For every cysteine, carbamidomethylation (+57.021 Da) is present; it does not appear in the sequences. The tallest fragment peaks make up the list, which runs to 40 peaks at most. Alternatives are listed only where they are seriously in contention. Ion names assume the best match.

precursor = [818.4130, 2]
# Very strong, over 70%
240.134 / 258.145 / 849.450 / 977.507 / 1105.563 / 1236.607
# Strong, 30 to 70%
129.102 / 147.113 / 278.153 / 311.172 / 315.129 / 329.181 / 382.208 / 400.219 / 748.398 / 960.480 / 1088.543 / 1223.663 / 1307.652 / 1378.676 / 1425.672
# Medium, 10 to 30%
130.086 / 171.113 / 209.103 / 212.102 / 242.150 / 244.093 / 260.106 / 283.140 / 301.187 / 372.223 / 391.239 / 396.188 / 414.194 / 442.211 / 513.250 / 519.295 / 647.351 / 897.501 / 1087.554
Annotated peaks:
m/z 147.113: y1 +K
m/z 278.153: y2 +M
m/z 391.239: y3 +I
m/z 519.295: y4 +Q
m/z 647.351: y5 +Q
m/z 748.398: y6 +T
m/z 849.450: y7 +T
m/z 977.507: y8 +Q
m/z 1105.563: y9 +Q
m/z 1236.607: y10 +M
m/z 1307.652: y11 +A
m/z 1378.676: y12 +A
m/z 258.145: b3 +ASV
m/z 329.181: b4 +A
m/z 400.219: b5 +A
m/z 129.102: y1-H2O
m/z 130.086: y1-NH3
m/z 960.480: y8-NH3
m/z 1087.554: y9-H2O
m/z 1088.543: y9-NH3
m/z 240.134: b3-H2O
m/z 311.172: b4-H2O
m/z 382.208: b5-H2O
m/z 513.250: b6-H2O
m/z 301.187: a4
m/z 372.223: a5
m/z 171.113: internal-VA
m/z 242.150: internal-QI
m/z 260.106: internal-MQ
Putative peptide: ASVAAMQQTTQQIMK
Reliability: 98%
PTMs: none | Chemical formula: C67H118N20O23S2 | Explained intensity: 80% | Bonds covered: 12 of 14 | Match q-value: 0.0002 | Organism: Nematostella vectensis

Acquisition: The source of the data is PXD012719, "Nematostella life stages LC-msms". Origin (species): Nematostella vectensis. The enzyme used for digestion was trypsin. The instrument in this experiment was Q Exactive. The peak lists were processed by MaxQuant, which moves fragments of known charge to their 1+ m/z.